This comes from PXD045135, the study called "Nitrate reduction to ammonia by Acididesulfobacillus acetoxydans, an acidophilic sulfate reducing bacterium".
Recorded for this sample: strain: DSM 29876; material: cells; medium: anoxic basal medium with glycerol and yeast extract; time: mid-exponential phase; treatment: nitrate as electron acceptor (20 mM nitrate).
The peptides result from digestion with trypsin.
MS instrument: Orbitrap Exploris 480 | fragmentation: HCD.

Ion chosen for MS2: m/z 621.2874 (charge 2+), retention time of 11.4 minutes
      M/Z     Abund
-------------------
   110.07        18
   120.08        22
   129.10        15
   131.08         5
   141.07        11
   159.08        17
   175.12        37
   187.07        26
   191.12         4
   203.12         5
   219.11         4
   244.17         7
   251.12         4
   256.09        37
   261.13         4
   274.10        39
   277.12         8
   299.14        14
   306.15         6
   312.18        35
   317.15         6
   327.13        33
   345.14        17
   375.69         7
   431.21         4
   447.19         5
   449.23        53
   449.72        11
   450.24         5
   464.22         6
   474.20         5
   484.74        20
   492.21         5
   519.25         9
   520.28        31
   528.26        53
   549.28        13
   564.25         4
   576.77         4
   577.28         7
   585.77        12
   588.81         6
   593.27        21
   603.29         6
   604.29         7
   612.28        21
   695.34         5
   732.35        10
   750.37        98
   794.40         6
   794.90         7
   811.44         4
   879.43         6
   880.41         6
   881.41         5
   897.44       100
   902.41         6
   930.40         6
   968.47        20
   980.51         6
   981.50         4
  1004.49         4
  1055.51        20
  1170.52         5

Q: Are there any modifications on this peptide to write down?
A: None.

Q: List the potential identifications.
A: ADSAFETAHHR
Match probability: 99%

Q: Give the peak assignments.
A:
| m/z | ion |
|---|---|
| 110.07 | H immonium |
| 120.08 | F immonium |
| 159.08 | a_2 |
| 175.12 | y_1 |
| 187.07 | b_2 |
| 191.12 | internal AF-CO |
| 219.11 | internal AF |
| 256.09 | b_3-H2O |
| 274.10 | b_3 |
| 277.12 | internal FE |
| 306.15 | internal SAF |
| 312.18 | y_2 |
| 317.15 | a_4 |
| 327.13 | b_4-H2O |
| 345.14 | b_4 |
| 375.69 | y_6 2+ |
| 464.22 | a_5 |
| 474.20 | b_5-H2O |
| 484.74 | y_8 2+ |
| 492.21 | b_5 |
| 519.25 | y_9-H2O 2+ |
| 520.28 | y_4 |
| 528.26 | y_9 2+ |
| 576.77 | y_10-H2O 2+ |
| 585.77 | y_10 2+ |
| 604.29 | y_5-NH3 |
| 612.28 | precursor-H2O 2+ |
| 750.37 | y_6 |
| 879.43 | y_7-H2O |
| 880.41 | y_7-NH3 |
| 897.44 | y_7 |
| 902.41 | a_9 |
| 930.40 | b_9 |
| 968.47 | y_8 |
| 1055.51 | y_9 |
| 1170.52 | y_10 |

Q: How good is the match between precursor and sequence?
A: We calculate m/z 621.2865, so the error is +1.4 ppm.

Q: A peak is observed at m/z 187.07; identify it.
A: The peak at m/z 187.07 is the ion b_2, which here means the first 2 residues (AD), charge 1+.

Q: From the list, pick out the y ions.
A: y1, y2, y4, y6, y7, y8, y9 and y10.

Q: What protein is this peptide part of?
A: Selenate reductase, YgfK subunit (DEACI_0297, A0A8S0Y4I8), residues 416 to 426.